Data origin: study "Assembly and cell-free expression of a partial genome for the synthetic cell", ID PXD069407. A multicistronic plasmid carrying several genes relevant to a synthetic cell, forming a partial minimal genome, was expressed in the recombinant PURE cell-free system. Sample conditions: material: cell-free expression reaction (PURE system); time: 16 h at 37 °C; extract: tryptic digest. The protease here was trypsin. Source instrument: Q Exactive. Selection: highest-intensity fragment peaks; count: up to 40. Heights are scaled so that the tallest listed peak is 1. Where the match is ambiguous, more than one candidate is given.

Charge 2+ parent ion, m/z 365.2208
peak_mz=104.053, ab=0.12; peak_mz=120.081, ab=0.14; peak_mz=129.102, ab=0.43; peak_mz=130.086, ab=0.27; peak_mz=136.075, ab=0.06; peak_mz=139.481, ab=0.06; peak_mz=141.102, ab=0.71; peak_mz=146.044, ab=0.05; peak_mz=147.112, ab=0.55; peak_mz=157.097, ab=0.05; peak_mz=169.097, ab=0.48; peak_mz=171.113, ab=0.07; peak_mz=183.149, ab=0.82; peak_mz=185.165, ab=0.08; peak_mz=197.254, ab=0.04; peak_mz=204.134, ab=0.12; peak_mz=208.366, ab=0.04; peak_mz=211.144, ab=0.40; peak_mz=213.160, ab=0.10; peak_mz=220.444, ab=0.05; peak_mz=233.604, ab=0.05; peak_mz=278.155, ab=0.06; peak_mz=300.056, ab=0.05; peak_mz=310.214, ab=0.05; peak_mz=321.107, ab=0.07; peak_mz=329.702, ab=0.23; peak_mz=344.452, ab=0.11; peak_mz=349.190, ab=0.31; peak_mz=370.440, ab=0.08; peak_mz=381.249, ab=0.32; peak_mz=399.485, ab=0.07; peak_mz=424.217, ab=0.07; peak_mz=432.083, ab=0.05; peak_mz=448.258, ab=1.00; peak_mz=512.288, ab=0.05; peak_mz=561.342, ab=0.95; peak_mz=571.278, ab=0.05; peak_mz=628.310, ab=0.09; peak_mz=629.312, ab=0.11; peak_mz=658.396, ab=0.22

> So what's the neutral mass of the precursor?
728.427 Da, found by subtracting 1.00728 from the m/z and multiplying the difference by 2.

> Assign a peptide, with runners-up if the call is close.
#1 LAPVMAK (confidence 0.85)
#2 ALPVMAK (confidence 0.10)

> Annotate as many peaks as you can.
y1 = 147.112, y3 = 349.190, y4 = 448.258, b4 = 381.249, b5 = 512.288, y1-H2O = 129.102, y1-NH3 = 130.086, immonium M = 104.053

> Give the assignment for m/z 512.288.
The ion at m/z 512.288 is b5, corresponding to the first 5 residues (LAPVM), charge 1+.

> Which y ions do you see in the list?
y1, y3 and y4.

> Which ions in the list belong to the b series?
b4 and b5.